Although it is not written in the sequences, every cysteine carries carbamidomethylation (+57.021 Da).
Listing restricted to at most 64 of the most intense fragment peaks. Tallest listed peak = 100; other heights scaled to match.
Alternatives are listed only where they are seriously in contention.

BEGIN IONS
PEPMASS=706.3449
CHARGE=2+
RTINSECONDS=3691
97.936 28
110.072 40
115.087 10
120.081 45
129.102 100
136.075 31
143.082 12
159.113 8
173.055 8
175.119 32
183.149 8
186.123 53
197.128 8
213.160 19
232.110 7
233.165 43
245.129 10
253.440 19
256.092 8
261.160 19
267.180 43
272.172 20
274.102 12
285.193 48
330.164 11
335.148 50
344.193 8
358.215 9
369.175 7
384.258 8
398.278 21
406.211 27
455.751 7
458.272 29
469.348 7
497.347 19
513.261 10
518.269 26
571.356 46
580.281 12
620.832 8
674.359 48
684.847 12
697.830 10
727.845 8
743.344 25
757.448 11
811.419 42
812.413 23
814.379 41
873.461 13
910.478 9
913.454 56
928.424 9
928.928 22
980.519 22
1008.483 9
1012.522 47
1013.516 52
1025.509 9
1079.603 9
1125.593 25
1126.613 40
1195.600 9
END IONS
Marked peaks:
y1 175.119
y6 518.269
y8 674.359
y9 811.419
y9²⁺ 406.211
y10 910.478
y10²⁺ 455.751
y11 1025.509
y11²⁺ 513.261
b1 173.055
b2 274.102
y11-NH3 1008.483
b2-H2O 256.092
b3-H2O 369.175
parent-NH3²⁺ 697.830
internal TID 330.164
Imm-H 110.072
Putative peptide: [Carbamyl]-ETIDVHGVGAGGTR - 70%
Neutral mass: 1410.675 Da

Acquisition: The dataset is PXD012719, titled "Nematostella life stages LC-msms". Source organism: Nematostella vectensis. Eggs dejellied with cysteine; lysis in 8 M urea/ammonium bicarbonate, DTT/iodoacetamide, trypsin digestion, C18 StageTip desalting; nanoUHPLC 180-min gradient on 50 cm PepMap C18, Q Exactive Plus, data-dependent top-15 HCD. Proteins were cut into peptides with trypsin. Fragmentation | HCD.